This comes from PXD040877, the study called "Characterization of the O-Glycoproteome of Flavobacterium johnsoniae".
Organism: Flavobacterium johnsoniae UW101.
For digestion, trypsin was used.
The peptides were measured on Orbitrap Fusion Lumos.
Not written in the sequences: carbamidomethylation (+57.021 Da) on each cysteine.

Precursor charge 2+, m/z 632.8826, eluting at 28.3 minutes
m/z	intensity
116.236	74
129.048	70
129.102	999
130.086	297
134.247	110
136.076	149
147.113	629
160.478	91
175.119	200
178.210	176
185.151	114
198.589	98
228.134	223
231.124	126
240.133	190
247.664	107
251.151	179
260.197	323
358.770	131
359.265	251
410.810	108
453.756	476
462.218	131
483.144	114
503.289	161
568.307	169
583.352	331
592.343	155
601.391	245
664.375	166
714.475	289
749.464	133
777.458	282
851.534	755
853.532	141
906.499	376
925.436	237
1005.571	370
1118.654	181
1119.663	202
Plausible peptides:
1. VGEKHLIEVLK (99%)
Modifications: none
Elemental formula: C58H101N15O16
Calculated monoisotopic mass: 1263.7551 Da
Precursor error: -3.5 ppm
Bonds covered: 8 of 10
Source protein: Periplasmic chaperone PpiD (Fjoh_1415, A5FK18)
Protein positions: 100-110
Measured neutral mass: 1263.751 Da
Fragment matches: 129.10: a(2), 130.09: y(1)-NH3, 147.11: y(1), 251.15: int. HL, 260.20: y(2), 359.27: y(3), 453.76: b(8)²⁺, 503.29: b(9)²⁺, 583.35: y(10)²⁺, 601.39: y(5), 664.38: b(6), 714.48: y(6), 749.46: a(7), 777.46: b(7), 851.53: y(7), 906.50: b(8), 1005.57: b(9), 1118.65: b(10), 1119.66: b(10) iso1